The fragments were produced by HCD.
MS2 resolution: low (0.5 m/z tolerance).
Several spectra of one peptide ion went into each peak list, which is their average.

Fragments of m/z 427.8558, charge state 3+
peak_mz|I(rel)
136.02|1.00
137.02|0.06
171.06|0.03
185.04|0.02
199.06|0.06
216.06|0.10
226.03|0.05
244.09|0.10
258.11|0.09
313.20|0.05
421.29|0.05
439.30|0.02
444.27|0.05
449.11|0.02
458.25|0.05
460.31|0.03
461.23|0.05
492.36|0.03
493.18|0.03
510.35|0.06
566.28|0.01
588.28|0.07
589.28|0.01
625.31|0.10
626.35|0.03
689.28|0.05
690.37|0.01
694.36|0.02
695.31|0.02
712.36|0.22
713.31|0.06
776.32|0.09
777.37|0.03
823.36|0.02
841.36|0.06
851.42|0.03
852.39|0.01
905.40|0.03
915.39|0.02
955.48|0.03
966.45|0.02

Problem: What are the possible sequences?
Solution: YVNESTHEM(ox)R, firm

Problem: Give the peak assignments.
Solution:
| m/z | ion |
|---|---|
| 226.03 | y3 2+ |
| 588.28 | y4 |
| 689.28 | y5 |
| 776.32 | y6 |
| 905.40 | y7 |
| 510.35 | y8 2+ |
| 694.36 | b6 |
| 444.27 | y7-H2O 2+ |
| 136.02 | imm(Y) |
| 589.28 | y4 isotope |
| 690.37 | y5 isotope |
| 777.37 | y6 isotope |

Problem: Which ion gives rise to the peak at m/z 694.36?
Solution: Identity of m/z 694.36: b6 - the first 6 residues (YVNEST), charge 1+.

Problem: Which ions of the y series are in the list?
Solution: y3, y4, y5, y6, y7 and y8.

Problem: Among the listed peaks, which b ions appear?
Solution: b6.